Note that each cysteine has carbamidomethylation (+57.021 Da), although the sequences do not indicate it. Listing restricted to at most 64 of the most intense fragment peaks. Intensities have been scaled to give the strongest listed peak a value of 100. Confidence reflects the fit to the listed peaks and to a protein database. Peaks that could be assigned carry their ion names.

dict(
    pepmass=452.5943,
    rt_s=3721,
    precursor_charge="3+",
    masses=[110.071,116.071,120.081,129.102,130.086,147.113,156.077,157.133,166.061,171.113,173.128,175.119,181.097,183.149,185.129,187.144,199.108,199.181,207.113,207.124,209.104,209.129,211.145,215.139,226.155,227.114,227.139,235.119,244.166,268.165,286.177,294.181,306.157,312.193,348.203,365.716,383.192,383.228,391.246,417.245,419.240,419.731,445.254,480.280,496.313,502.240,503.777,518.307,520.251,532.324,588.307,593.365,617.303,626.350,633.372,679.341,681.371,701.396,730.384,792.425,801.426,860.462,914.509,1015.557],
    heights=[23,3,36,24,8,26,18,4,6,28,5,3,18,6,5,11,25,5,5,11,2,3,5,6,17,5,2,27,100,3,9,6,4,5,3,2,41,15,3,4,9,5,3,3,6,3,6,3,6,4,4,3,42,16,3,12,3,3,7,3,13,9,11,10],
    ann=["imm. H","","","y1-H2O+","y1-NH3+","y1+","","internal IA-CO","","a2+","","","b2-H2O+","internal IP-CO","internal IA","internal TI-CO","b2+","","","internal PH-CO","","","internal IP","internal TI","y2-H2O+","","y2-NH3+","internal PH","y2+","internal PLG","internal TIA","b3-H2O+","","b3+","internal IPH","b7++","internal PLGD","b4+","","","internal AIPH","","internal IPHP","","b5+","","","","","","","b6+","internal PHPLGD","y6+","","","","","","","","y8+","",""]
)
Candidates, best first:
1) PTIAIPHPLGDPK [confident]
Molecular formula: C63H102N16O17 | Intensity explained: 72% | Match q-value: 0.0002 | Neutral mass: 1354.761 Da | Termini: one end was not made by the enzyme | Order taken from the database: P1-T2, P8-D11

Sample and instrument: Digest: trypsin. Fragment spectra were generated by HCD and measured on Orbitrap Exploris 480.